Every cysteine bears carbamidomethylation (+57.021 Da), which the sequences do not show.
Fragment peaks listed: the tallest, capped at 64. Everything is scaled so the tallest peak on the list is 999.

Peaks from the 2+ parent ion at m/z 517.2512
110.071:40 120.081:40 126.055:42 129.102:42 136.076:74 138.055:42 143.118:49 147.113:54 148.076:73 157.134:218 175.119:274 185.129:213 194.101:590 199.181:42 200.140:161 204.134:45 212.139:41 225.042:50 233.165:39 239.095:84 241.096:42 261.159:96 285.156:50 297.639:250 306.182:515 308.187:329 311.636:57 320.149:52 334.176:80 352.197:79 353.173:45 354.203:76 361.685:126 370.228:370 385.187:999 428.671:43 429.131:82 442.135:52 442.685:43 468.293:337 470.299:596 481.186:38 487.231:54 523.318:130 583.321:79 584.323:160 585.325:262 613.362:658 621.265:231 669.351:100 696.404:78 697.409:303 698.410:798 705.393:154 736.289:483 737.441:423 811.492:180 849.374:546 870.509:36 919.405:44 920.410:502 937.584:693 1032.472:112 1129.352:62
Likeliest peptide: IAIDEW(+15.99)DR [70%]; another sequence or form [30%]
Fragment ions:
mz,ion
175.12,y1
621.27,y4
736.29,y5
849.37,y6
920.41,y7
185.13,b2
157.13,a2

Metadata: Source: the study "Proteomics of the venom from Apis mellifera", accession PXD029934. The sample derives from Apis mellifera. Crude venom squeezed from glands and reservoirs into water; reduced, alkylated, trypsin-digested, desalted on C18; nano-LC on Acclaim PepMap C18 (123 min gradient) with Q Exactive HF-X, label-free data-dependent acquisition. Recorded for this sample: material: crude venom. Protease used: trypsin. The peptides were measured on Q Exactive HF-X.